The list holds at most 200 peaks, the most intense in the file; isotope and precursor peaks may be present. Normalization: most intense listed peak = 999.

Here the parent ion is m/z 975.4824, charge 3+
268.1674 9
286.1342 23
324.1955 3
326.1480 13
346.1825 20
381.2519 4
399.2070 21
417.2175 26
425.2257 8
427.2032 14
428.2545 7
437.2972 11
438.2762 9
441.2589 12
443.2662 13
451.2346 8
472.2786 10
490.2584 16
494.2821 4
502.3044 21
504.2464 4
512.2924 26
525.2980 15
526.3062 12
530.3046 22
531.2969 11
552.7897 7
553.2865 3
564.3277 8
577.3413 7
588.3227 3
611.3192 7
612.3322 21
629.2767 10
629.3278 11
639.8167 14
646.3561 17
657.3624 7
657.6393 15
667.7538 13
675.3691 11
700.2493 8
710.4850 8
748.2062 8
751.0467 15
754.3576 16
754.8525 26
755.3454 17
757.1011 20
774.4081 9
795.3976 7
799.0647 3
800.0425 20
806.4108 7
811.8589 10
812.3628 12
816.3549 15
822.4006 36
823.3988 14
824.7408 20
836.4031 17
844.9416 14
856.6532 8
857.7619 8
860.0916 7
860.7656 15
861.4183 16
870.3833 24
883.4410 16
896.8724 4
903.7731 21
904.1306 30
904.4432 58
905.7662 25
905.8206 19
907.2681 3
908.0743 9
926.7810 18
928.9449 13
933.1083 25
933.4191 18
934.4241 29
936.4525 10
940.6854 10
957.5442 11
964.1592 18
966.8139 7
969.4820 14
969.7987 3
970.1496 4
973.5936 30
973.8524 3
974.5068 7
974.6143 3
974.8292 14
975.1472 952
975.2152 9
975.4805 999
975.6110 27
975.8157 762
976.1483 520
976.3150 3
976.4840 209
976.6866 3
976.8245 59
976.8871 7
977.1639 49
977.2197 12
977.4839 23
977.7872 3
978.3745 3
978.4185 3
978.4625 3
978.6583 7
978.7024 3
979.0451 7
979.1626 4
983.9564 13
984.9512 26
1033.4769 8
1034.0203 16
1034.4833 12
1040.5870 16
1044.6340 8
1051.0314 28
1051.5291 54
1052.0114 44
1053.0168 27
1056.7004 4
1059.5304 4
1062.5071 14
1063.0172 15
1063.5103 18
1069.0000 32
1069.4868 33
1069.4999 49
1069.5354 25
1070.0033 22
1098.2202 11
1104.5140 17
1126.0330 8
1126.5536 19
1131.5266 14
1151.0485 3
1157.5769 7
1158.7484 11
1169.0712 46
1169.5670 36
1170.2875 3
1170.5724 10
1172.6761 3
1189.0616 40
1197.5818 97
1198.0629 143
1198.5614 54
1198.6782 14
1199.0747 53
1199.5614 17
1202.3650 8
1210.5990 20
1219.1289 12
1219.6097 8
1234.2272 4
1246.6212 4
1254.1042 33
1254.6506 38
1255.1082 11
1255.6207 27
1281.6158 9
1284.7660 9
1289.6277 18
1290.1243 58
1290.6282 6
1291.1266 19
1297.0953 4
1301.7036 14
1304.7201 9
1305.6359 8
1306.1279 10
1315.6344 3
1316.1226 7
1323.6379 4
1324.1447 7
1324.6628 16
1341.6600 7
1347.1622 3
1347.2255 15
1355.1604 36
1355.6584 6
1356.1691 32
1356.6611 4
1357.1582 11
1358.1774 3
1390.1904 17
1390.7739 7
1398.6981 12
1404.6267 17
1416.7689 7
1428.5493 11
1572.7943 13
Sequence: TLMALGSLAVTKN[+0.9840]DGHYRGDPNWFMK isolated at M+1 (good)
Modified residues: deamidation on N13
Theoretical neutral mass: 2922.4157 Da
Backbone bonds with an ion: 14 of 25
Annotated peaks: 975.48 = parent+++ 13C | 975.15 = parent+++ | 975.82 = parent+++ 13C2 | 976.15 = parent+++ 13C3 | 1197.58 = y21++ | 1290.12 = y23++ 13C | 1051.53 = b20++ | 1069.50 = y18++ 13C | 1169.07 = y20++ | 1189.06 = y21-NH3++ | 822.40 = y6 | 1169.57 = y20++ 13C | 1355.16 = y24++ | 1254.10 = y22++ | 1069.00 = y18++ | 754.85 = y12++ 13C | 417.22 = b4 | 512.29 = b5-H2O | 1070.00 = y18++ 13C2 | 530.30 = b5 | 502.30 = a5 | 399.21 = b4-H2O | 903.77 = y24+++ | 346.18 = b3 | 1291.13 = y23++ 13C3 | 933.42 = y15++ | 1289.63 = y23++ | 1040.59 = b11-H2O | 754.36 = y12++ | 1301.70 = b13 | 823.40 = y6 13C | 969.48 = parent-NH3+++ | 983.96 = y16++ | 812.36 = y13++ 13C | 957.54 = b10 | 811.86 = y13++ | 425.23 = y3 | 1033.48 = y17++ | 860.09 = y23+++ | 1416.77 = b14 | 1324.14 = b24++ 13C | 1290.63 = y23++ 13C2 | 1355.66 = y24++ 13C | 1323.64 = b24++

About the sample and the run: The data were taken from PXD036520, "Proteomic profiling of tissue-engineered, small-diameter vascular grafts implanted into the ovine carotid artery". Organism of origin: Ovis aries. Digested with trypsin. Data acquired on timsTOF Pro.